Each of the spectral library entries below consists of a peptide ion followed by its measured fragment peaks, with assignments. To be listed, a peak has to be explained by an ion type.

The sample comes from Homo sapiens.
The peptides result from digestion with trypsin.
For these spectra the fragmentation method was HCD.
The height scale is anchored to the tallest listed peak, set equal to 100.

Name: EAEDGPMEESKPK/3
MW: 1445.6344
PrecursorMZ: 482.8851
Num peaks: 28
127.087 12 internal GP-CO
129.102 73 y(1)-H2O
130.086 16 y(1)-NH3
147.112 32 y(1)
155.081 100 internal GP
173.092 33 a(2)
183.076 39 b(2)-H2O
216.134 35 internal SK
226.155 20 y(2)-H2O
229.100 11 internal PM
244.165 81 y(2)
270.108 17 internal DGP
286.123 11 internal GPM
312.120 11 b(3)-H2O
350.187 13 y(6)-H2O^2
424.713 21 y(7)^2
459.292 39 y(4)
473.238 55 y(8)^2
487.185 9 internal PMEE
501.748 39 y(9)^2
550.260 9 y(10)-H2O^2
559.258 28 y(10)^2
570.322 10 y(5)-H2O
588.334 57 y(5)
614.777 12 y(11)-H2O^2
699.363 22 y(6)-H2O
717.376 69 y(6)
848.414 62 y(7)
P(correct): 0.99

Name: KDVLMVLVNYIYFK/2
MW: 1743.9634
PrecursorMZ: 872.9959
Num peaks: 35
120.082 36 imm(F)
129.103 67 y(1)-H2O
130.087 12 y(1)-NH3
136.077 51 imm(Y)
147.114 18 y(1)
213.162 13 internal VL
226.121 39 b(2)-H2O
244.131 55 b(2)
294.184 56 y(2)
325.190 34 b(3)-H2O
326.172 12 b(3)-NH3
327.206 8 internal LVN
328.190 15 internal DVL
343.200 59 b(3)
377.186 15 internal VNY
391.200 11 internal NYI
428.292 17 a(4)
456.287 38 b(4)
457.243 79 y(3)
459.230 10 internal DVLM
490.271 29 internal LVNY
570.330 34 y(4)
587.328 40 b(5)
686.397 45 b(6)
733.391 15 y(5)
799.485 37 b(7)
847.436 56 y(6)
898.551 29 b(8)
946.504 50 y(7)
1012.590 14 b(9)
1059.595 100 y(8)
1158.676 73 y(9)
1175.670 14 b(10)
1289.709 54 y(10)
1402.790 36 y(11)
P(correct): 0.99

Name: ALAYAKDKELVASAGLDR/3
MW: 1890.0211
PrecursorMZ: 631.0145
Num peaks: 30
136.076 16 imm(Y)
143.118 9 internal VA-CO
157.133 84 a(2)
171.113 21 internal VA
175.119 33 y(1)
185.128 61 b(2)
185.165 23 internal LV-CO
200.139 9 internal AK
207.113 17 internal AY-CO
213.160 19 internal LV
235.107 16 internal AY
256.165 33 b(3)
273.119 5 y(2)-NH3
284.196 7 internal LVA
460.249 29 y(4)
531.287 27 y(5)
618.319 64 y(6)
671.342 8 y(7)-H2O
689.357 100 y(7)
701.387 4 y(13)^2
736.910 8 y(14)^2
788.427 38 y(8)
818.436 7 y(15)^2
853.956 9 y(16)^2
854.455 12 y(16)^2 13C
901.510 18 y(9)
990.533 5 b(9)
1030.552 16 y(10)
1158.650 7 y(11)
1273.672 13 y(12)
P(correct): 0.99

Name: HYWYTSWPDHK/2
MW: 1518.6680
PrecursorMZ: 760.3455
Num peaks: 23
110.072 55 imm(H)
129.102 4 y(1)-H2O
136.076 5 imm(Y)
159.092 4 imm(W)
185.092 8 internal PD-CO
213.086 10 internal PD
246.123 5 internal SW-CO
266.161 25 y(2)-H2O
273.135 62 a(2)
274.119 10 internal SW
284.172 30 y(2)
301.129 100 b(2)
350.149 20 internal YW
469.197 18 b(3)-H2O
478.239 8 y(4)-H2O
487.208 19 b(3)
496.250 48 y(4)
751.339 22 precursor-H2O^2
769.360 9 y(6)
870.409 7 y(7)
1033.473 11 y(8)
1219.559 57 y(9)
1382.624 6 y(10)
P(correct): 0.90